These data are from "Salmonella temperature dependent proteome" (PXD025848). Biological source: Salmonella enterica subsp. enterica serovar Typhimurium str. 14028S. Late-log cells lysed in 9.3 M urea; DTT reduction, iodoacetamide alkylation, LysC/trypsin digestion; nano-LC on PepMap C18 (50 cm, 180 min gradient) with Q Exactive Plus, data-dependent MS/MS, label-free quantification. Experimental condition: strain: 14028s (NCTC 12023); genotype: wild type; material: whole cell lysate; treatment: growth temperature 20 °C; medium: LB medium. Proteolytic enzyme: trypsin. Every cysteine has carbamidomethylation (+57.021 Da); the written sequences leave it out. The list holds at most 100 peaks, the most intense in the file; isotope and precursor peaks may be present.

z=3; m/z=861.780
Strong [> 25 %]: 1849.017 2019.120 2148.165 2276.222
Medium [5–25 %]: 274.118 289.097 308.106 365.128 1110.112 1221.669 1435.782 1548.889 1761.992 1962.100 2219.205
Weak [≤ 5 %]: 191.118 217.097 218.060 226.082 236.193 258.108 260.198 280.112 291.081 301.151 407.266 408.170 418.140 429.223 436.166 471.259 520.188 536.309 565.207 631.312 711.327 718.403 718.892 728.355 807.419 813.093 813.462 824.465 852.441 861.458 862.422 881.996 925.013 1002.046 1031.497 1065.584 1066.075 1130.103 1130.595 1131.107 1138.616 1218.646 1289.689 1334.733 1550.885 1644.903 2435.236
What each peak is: y21 (2276.222), y18 (2019.120), y19 (2148.165), y16 (1849.017), y12 (1435.782), y13 (1548.889), y17 (1962.100), y10 (1221.669), b2 (308.106), b3 (365.128), y15 (1761.992), y20(2+) (1110.112), y20 (2219.205), internal-CGA (289.097), y11 (1334.733), y21-NH3(2+) (1130.103), y21(2+) (1138.616), b4 (436.166), a4 (408.170), a2 (280.112), internal-CG (218.060), y21-NH3(2+) M+1 (1130.595), y19-H2O(2+) (1065.584), internal-CGAE (418.140), y3 (407.266), b5 (565.207), y4 (536.309), internal-GAE (258.108), y22(2+) (1218.646), y12(2+) (718.403), y2 (260.198), internal-SNV (301.151), y14(2+) (824.465), y16(2+) (925.013)
Peptide: FCGAEGLSNVITLSTLRNNEFLK (99%)
Mods: only the fixed ones
Formula: C113H183N31O36S
Calculated mass: 2582.3163 Da
Matched intensity: 88%
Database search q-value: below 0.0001
Order taken from the database: S14-N19, L22-K23